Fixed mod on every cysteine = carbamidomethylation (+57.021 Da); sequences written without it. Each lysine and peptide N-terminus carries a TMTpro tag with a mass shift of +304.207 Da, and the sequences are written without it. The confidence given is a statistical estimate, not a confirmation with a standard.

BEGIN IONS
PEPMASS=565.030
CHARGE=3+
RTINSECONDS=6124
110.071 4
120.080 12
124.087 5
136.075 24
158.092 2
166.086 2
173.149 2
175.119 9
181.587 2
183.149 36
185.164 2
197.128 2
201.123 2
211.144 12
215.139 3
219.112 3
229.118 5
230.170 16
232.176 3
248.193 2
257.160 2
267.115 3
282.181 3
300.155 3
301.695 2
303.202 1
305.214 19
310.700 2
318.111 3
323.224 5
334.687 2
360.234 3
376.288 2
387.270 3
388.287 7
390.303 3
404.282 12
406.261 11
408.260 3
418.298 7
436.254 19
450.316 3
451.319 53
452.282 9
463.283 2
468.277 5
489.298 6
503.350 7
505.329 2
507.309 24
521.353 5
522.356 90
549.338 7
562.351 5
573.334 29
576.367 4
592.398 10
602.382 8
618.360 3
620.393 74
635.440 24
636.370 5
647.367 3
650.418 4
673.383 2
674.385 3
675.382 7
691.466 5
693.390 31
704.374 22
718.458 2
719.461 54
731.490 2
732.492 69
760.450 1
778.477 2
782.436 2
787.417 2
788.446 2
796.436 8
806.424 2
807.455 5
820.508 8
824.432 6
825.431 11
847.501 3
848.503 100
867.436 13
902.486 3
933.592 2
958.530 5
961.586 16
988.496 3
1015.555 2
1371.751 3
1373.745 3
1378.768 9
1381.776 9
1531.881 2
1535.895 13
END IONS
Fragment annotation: 451.32 is y1+ +K, 522.36 is y2+ +A, 635.44 is y3+ +I, 732.49 is y4+ +P, 406.26 is b1+ +T, 507.31 is b2+ +T, 620.39 is b3+ +L, 719.46 is b4+ +V, 848.50 is b5+ +E, 961.59 is b6+ +L, 505.33 is y2-NH3+, 489.30 is b2-H2O+, 602.38 is b3-H2O+, 592.40 is a3+, 691.47 is a4+, 820.51 is a5+, 933.59 is a6+, 183.15 is int LP-CO, 197.13 is int TL-H2O, 201.12 is int VE-CO, 211.14 is int LP, 215.14 is int TL, 229.12 is int VE, 282.18 is int PIA, 305.21 is intact tag
ID: TTLVELPIAK
ID confidence: 99%
Modifications: only the fixed ones
Calculated mass: 1692.0683 Da
Matched intensity: 59%
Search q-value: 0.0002
Species: Mus musculus
Stretches of unproven order: none

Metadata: Organism: Mus musculus. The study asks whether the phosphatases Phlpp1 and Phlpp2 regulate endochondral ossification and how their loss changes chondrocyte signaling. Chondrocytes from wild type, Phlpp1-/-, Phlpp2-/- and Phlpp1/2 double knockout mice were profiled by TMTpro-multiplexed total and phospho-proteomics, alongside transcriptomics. Conditions of this sample: material: chondrocytes; extract: total protein (unenriched); fraction: 02. The protease used was trypsin. The spectra were recorded on Orbitrap Fusion Lumos.